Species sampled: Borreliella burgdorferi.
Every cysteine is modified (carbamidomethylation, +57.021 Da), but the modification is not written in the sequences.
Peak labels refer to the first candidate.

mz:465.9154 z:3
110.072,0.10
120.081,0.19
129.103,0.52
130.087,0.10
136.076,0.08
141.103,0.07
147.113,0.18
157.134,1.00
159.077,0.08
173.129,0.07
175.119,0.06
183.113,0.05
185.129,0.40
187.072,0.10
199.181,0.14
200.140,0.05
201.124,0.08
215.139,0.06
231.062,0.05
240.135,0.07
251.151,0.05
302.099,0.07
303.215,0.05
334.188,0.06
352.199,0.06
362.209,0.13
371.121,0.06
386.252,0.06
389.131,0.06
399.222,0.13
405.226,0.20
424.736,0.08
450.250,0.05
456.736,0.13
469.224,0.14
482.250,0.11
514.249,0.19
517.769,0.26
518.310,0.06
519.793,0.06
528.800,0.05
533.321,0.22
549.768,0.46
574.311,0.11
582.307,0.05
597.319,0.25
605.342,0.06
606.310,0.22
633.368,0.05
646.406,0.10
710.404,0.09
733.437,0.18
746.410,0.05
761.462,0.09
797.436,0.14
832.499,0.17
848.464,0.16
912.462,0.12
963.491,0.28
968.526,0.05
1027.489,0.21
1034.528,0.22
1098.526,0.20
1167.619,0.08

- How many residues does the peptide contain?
  The peptide is 12 residues long.

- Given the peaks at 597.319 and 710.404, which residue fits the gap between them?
  The peaks are 113.085 apart, matching leucine or isoleucine (L/I) with residue mass 113.084.

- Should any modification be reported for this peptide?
  Yes. Present: oxidation on M10.

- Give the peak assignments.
  147.113 [y1+] | 303.215 [y2+] | 450.250 [y3+] | 597.319 [y4+] | 710.404 [y5+] | 797.436 [y6+] | 399.222 [y6++] | 912.462 [y7+] | 456.736 [y7++] | 1027.489 [y8+] | 514.249 [y8++] | 1098.526 [y9+] | 549.768 [y9++] | 606.310 [y10++] | 185.129 [b2+] | 129.103 [y1-H2O+] | 130.087 [y1-NH3+] | 386.252 [y3-CH4SO+] | 533.321 [y4-CH4SO+] | 646.406 [y5-CH4SO+] | 733.437 [y6-CH4SO+] | 848.464 [y7-CH4SO+] | 424.736 [y7-CH4SO++] | 963.491 [y8-CH4SO+] | 482.250 [y8-CH4SO++] | 1034.528 [y9-CH4SO+] | 517.769 [y9-CH4SO++] | 574.311 [y10-CH4SO++] | 157.134 [a2+] | 159.077 [int(AD-CO)] | 173.129 [int(SL-CO)] | 183.113 [int(SL-H2O)] | 187.072 [int(AD)] | 201.124 [int(SL)] | 231.062 [int(DD)] | 302.099 [int(ADD)] | 389.131 [int(ADDS)] | 120.081 [imm(F)]

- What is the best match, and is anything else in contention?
  ALIADDSLFM(+15.99)RK [99%]

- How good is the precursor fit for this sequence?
  The deviation from the calculated m/z of 465.9149 is +1.1 ppm.